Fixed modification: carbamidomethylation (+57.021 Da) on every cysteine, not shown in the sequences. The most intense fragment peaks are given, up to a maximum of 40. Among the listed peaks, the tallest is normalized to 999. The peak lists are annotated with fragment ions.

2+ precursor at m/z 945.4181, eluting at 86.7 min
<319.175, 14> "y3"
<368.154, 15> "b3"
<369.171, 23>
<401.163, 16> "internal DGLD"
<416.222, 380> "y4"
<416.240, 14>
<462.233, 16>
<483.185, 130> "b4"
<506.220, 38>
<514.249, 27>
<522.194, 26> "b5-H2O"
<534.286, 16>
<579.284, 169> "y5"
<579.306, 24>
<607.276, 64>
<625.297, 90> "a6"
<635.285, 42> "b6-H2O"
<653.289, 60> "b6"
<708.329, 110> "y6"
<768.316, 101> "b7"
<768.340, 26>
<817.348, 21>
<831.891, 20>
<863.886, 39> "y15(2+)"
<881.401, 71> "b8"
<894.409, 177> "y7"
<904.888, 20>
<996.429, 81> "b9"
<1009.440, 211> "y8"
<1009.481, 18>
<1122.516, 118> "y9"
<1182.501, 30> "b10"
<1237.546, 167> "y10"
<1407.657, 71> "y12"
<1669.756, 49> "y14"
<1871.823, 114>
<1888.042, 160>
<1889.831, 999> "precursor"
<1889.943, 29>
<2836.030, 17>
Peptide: YGFDGLDLDWEYPGSR
Confidence in the match: very high
PTMs: none
Monoisotopic mass: 1888.8268 Da
Matched intensity: 83%
Backbone bonds with an ion: 12 of 15
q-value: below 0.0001
Observed mass: 1888.822 Da
Order taken from the database: G5-L6, G14-R16

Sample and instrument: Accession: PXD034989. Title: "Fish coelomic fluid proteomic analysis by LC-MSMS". Digestion: trypsin. Data were collected on timsTOF Pro.